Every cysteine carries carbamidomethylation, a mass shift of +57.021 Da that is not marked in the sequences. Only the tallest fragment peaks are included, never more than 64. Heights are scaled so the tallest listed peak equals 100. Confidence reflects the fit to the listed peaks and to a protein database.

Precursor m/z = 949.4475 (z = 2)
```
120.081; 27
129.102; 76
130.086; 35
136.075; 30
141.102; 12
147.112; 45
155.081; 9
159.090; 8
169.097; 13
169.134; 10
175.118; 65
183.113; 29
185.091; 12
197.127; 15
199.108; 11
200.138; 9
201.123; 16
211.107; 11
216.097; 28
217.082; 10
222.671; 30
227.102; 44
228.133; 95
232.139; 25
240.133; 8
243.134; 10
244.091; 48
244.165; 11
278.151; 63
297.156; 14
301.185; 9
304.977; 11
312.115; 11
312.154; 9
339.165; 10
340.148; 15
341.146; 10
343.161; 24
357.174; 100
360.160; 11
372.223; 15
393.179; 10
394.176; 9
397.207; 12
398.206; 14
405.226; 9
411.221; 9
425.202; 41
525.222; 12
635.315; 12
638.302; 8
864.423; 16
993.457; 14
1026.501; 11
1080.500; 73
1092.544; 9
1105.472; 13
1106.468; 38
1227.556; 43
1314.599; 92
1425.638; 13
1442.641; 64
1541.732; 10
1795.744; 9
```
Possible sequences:
- LNEVQSFSETQTEMVR (99%)
Modified residues: none
Chemical formula: C79H128N22O30S
Bonds covered: 11 of 15
From protein: Endosome-associated-trafficking regulator 1 (Entr1, A2AIW0)
Location: 283-298
Observed mass: 1896.880 Da
Order not shown by the fragments: L1-N2, T10-Q11, T12-E13, M14-V15
Fragment matches:
```
120.081; 27 F immonium
129.102; 76 unknown
130.086; 35 unknown
136.075; 30 unknown
141.102; 12 unknown
147.112; 45 unknown
155.081; 9 unknown
159.090; 8 unknown
169.097; 13 unknown
169.134; 10 unknown
175.118; 65 y1
183.113; 29 unknown
185.091; 12 unknown
197.127; 15 unknown
199.108; 11 unknown
200.138; 9 a2
201.123; 16 unknown
211.107; 11 b2-17
216.097; 28 QS internal
217.082; 10 SE internal
222.671; 30 unknown
227.102; 44 unknown
228.133; 95 b2
232.139; 25 unknown
240.133; 8 unknown
243.134; 10 unknown
244.091; 48 NE internal
244.165; 11 unknown
278.151; 63 unknown
297.156; 14 unknown
301.185; 9 unknown
304.977; 11 unknown
312.115; 11 unknown
312.154; 9 unknown
339.165; 10 b3-18
340.148; 15 b3-17
341.146; 10 unknown
343.161; 24 NEV internal
357.174; 100 b3
360.160; 11 EMV internal
372.223; 15 unknown
393.179; 10 unknown
394.176; 9 unknown
397.207; 12 unknown
398.206; 14 unknown
405.226; 9 y3
411.221; 9 unknown
425.202; 41 unknown
525.222; 12 unknown
635.315; 12 y5
638.302; 8 unknown
864.423; 16 y7
993.457; 14 y8
1026.501; 11 unknown
1080.500; 73 y9
1092.544; 9 unknown
1105.472; 13 unknown
1106.468; 38 unknown
1227.556; 43 y10
1314.599; 92 y11
1425.638; 13 y12-17
1442.641; 64 y12
1541.732; 10 y13
1795.744; 9 unknown
```

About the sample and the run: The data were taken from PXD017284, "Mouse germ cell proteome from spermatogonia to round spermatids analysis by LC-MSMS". Sample organism: Mus musculus. The sample: material: male germ cells; fraction: fraction 1. Enzyme: trypsin. Instrument: Q Exactive HF, HCD.